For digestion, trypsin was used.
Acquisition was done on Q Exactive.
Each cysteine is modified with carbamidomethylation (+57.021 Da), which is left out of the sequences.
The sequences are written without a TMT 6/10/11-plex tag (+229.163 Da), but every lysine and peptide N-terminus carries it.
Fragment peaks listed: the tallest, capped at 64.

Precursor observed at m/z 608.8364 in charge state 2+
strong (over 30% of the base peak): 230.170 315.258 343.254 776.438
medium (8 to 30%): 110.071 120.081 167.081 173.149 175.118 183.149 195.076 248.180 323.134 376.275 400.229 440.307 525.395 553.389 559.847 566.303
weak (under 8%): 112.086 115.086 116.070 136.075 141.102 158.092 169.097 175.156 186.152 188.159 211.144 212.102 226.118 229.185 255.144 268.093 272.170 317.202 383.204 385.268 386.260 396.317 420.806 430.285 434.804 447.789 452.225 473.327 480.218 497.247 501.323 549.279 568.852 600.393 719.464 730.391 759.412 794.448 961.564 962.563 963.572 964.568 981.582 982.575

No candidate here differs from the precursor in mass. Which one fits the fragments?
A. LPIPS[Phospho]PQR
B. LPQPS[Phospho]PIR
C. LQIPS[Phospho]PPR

A: LPIPS[Phospho]PQR. The counts of b and y ions that match are 5 for A, 3 for B and 3 for C.

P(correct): 95%
Ion assignments: R-NH3 immonium (112.09) | y1-NH3 (158.09) | y1 (175.12) | whole tag (230.17) | a1 (315.26) | b1 (343.25) | y3-NH3 (383.20) | y3 (400.23) | b2 (440.31) | a3 (525.40) | b3 (553.39) | precursor-H3PO4²⁺ (559.85) | y5-H3PO4 (566.30) | b5-H3PO4 (719.46) | y7-H3PO4 (776.44)